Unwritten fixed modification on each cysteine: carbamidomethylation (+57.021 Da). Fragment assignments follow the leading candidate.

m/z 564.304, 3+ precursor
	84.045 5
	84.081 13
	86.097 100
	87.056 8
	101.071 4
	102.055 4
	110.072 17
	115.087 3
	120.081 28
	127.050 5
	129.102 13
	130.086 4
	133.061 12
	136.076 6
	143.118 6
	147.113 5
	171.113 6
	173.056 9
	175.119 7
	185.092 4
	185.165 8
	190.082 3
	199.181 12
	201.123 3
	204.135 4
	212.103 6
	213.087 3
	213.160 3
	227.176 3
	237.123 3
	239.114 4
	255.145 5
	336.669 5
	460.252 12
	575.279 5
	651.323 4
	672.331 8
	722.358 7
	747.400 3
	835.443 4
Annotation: 175.119: y1; 460.252: y4; 575.279: y5; 672.331: y6; 336.669: y6++; 651.323: b7; 722.358: b8; 835.443: b9; 255.145: y2-NH3; 212.103: b3-H2O; 239.114: b5-H2O++; 115.087: a2; 143.118: internal VA-CO; 171.113: internal VA; 185.092: internal SP; 199.181: internal LI-CO; 213.087: internal PD; 227.176: internal LI; 84.045: imm Q-NH3; 86.097: imm L/I; 101.071: imm Q; 110.072: imm H
Proposed peptide: AASQHGVALIAPDTSPR - 90%
Modified residues: none | Monoisotopic mass: 1689.8798 Da | Share of listed intensity explained: 63% | Cleavages seen: 7 of 16 | Neutral mass: 1689.890 Da | Order not shown by the fragments: A1-V7, I10-A11, T14-P16

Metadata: The proteins were cleaved with trypsin. The spectra were recorded with HCD fragmentation.